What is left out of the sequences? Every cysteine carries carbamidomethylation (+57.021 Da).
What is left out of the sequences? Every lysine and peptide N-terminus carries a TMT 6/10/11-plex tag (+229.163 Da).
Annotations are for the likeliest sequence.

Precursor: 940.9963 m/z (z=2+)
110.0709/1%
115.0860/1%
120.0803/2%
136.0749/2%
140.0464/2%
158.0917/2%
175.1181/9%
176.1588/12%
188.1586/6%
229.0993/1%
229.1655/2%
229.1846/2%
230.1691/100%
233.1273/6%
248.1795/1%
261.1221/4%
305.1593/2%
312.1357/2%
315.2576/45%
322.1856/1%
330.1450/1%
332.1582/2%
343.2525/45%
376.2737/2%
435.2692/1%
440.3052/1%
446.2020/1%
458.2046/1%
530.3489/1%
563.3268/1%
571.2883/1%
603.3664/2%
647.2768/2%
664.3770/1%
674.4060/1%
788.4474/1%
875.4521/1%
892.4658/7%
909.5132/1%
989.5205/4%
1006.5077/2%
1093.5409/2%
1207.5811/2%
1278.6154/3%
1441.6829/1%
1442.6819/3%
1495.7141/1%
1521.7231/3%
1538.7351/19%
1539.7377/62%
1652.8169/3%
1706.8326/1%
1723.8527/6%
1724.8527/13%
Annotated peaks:
* 175.1181 = y1
* 322.1856 = y2
* 435.2692 = y3
* 563.3268 = y4
* 664.3770 = y5
* 892.4658 = y7
* 1006.5077 = y8
* 1093.5409 = y9
* 1207.5811 = y10
* 1278.6154 = y11
* 1441.6829 = y12
* 1538.7351 = y13
* 343.2525 = b1
* 440.3052 = b2
* 603.3664 = b3
* 674.4060 = b4
* 788.4474 = b5
* 989.5205 = b7
* 158.0917 = y1-NH3
* 305.1593 = y2-NH3
* 315.2576 = a1
* 312.1357 = int PMT-H2O
* 330.1450 = int PMT
* 332.1582 = int PYA
* 446.2020 = int PYAN
* 458.2046 = int PMTQ
* 571.2883 = int PMTQL
* 647.2768 = int PYANSN
* 120.0803 = immonium F
* 136.0749 = immonium Y
* 230.1691 = whole tag
Best match: IPYANSNPMTQLFR (0.99)
Modified residues: only the fixed ones
Formula: C82[13C]4H134N21[15N]O23S
Calculated mass: 1879.9817 Da
Mass error: -2.0 ppm
Neutral mass: 1879.978 Da
Stretches of unproven order: P8-M9

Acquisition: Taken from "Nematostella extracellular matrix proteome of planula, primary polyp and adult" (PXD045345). The sample under study is from Nematostella vectensis. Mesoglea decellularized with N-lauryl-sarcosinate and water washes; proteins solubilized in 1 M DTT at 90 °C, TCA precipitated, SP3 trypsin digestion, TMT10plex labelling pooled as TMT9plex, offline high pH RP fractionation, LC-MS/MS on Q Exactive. Sample details: material: decellularized mesoglea (extracellular matrix). Protease for the digest: trypsin. The experiment used Q Exactive as its mass spectrometer.